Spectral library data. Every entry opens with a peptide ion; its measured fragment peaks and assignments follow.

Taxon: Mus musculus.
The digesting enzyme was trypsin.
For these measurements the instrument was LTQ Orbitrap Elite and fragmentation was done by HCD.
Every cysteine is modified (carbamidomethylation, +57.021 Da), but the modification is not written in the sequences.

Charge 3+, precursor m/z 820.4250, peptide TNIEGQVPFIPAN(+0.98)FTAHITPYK
120.081;7 F immonium
129.066;7
186.087;16 internal GQ
200.139;6
216.098;80 b2+
217.133;40 internal PF-CO
243.134;9 internal IE
245.128;96 internal PF
284.124;8 internal PAN(+0.98)
284.161;8
297.120;12 internal EGQ-H2O
315.130;14 internal EGQ
329.182;18 b3+
344.197;8 internal VPF
358.213;22 internal PFI
407.229;17 y3+
414.199;7 internal NIEG
458.225;8 b4+
508.277;11 y4+
626.282;7 b6-NH3+
643.305;6 b6+
680.851;22 y12++
712.342;7
724.363;6 b7-H2O+
725.353;8 b7-NH3+
737.395;6 y13++
740.338;19
742.370;10 b7+
758.422;8 y6+
829.456;6 y7+
853.422;20
859.951;7
930.505;6 y8+
954.470;20
1077.575;8 y9+
1192.602;8 y10+
1263.644;6 y11+
1342.669;6 y12-H2O+
1360.689;100 y12+
1717.892;13 y15+
Conf.: 0.99

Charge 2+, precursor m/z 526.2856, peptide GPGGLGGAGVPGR
110.071;8
120.080;12
127.086;26 a2+
129.102;9
136.075;23
143.081;6
145.097;5
147.112;6
155.081;22 b2+
169.133;7
171.076;15
172.108;5
175.118;18 y1+
195.149;9
212.102;22 b3+
235.107;10
242.149;6
269.124;20 b4+
285.156;6 internal GGLG
297.192;9
312.166;22 y3-NH3+
329.193;37 y3+
337.188;6
354.213;39 a5+
364.196;5 b5-H2O+
382.207;10 b5+
413.218;7
430.229;6
485.283;16 y5+
496.262;6
498.272;11
547.285;6
556.321;12 y6+
613.341;25 y7+
662.310;9
670.363;100 y8+
783.444;18 y9+
808.366;6
840.469;14 y10+
897.490;37 y11+
Conf.: 0.99

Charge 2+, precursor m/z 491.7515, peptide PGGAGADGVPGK
127.087;14 a2+
129.066;4 internal GA
129.102;18 y1-H2O+
130.086;11 y1-NH3+
147.113;21 y1+
155.081;27 b2+
172.108;3
173.092;5
186.087;3 internal GGA
186.124;11 y2-H2O+
204.134;50 y2+
212.103;28 b3+
229.129;4
240.134;3
243.109;3 internal GGAG
244.093;5 internal GAD
255.145;10 a4+
269.124;3
283.140;11 b4+
283.176;7 y3-H2O+
286.151;3
297.156;6
301.114;4 internal GADG
301.187;100 y3+
312.167;3 a5+
314.146;3
340.161;7 b5+
383.204;6 a6+
409.183;4
411.198;13 b6+
480.220;7
483.220;3
508.215;4 b7-H2O+
526.225;6 b7+
557.267;4
565.236;5 b8-H2O+
567.250;5
583.247;4 b8+
654.319;8
885.438;3 y11+
Conf.: 0.99

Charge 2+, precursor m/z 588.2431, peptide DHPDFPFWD
110.071;2 H immonium
120.081;6 F immonium
130.065;8
132.081;6
134.045;2 y1+
144.081;3
159.092;100 W immonium
170.060;5
175.120;2
181.528;2
187.086;11
201.123;2
213.087;8 internal PD
217.133;5 internal FP-CO
225.098;4 a2+
236.067;4
245.128;5 internal FP
253.093;28 b2+
285.087;3
303.097;48
314.149;2
320.124;11 y2+
332.160;3
334.154;2 internal FW
350.146;3 b3+
360.155;15 internal PDF
411.202;2
447.162;3 b4-H2O+
457.208;9 internal PDFP
465.173;14 b4+
566.235;2
576.280;11
584.246;9 a5+
594.231;3 b5-H2O+
604.275;12 internal PDFPF
612.240;40 b5+
709.293;8 b6+
828.365;10 a7+
838.351;2 b7-H2O+
856.359;20 b7+
Conf.: 0.99